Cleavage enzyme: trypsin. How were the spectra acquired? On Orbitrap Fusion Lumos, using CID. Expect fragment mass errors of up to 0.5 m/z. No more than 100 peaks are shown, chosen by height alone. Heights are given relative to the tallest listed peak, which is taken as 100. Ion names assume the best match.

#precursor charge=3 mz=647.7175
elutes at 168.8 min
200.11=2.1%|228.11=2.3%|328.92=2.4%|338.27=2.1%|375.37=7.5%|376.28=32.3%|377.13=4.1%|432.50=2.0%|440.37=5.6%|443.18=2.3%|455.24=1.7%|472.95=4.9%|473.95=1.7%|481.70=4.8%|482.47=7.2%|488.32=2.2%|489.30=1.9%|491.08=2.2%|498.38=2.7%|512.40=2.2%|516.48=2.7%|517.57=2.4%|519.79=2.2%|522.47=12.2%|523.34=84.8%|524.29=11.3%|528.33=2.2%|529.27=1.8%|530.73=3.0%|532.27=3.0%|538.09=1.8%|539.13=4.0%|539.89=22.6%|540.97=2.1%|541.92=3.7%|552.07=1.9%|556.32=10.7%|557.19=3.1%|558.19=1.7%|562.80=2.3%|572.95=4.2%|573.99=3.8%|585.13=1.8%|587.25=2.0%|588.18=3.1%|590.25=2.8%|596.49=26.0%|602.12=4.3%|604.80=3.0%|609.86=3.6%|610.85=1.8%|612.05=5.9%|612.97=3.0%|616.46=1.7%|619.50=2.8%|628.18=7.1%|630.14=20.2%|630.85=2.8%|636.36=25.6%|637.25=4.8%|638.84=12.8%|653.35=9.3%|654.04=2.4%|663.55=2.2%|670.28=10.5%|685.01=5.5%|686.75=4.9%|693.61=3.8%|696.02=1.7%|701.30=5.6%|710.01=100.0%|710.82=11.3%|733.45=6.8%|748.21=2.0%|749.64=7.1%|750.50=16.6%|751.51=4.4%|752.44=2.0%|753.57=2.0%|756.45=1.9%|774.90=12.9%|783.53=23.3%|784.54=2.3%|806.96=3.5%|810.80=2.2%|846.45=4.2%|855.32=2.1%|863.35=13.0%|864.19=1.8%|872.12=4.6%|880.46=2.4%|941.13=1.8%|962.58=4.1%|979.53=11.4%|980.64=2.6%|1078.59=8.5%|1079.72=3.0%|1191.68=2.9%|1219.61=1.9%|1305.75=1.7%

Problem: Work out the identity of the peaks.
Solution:
376.28: y1
523.34: y2
750.50: y4
962.58: y6
693.61: y10^2+
806.96: y12^2+
200.11: b2
443.18: b4
556.32: b5
670.28: b6
880.46: b8
979.53: b9
1078.59: b10
539.89: b10^2+
1191.68: b11
596.49: b11^2+
1305.75: b12
710.01: b13^2+
783.53: b14^2+
733.45: y4-NH3
522.47: y7-H2O^2+
636.36: y3 or y9^2+
653.35: b12^2+ or b6-NH3
774.90: b14-H2O^2+ or b14-NH3^2+
377.13: y1 M+1
524.29: y2 M+1
557.19: b5 M+1
751.51: y4 M+1
980.64: b9 M+1
1079.72: b10 M+1

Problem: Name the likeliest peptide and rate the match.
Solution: AQENLNPLVVLNLFK(+229.16)
Certainty: 99%

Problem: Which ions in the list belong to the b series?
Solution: b2, b4, b5, b6, b8, b9, b10, b11, b12, b13 and b14.

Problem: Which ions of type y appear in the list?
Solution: y1, y2, y4, y6, y10 and y12.

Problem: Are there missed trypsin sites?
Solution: Zero.

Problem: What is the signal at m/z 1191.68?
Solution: m/z: 1191.68 | Ion: b11 | Description: the first 11 residues (AQENLNPLVVL), charge 1+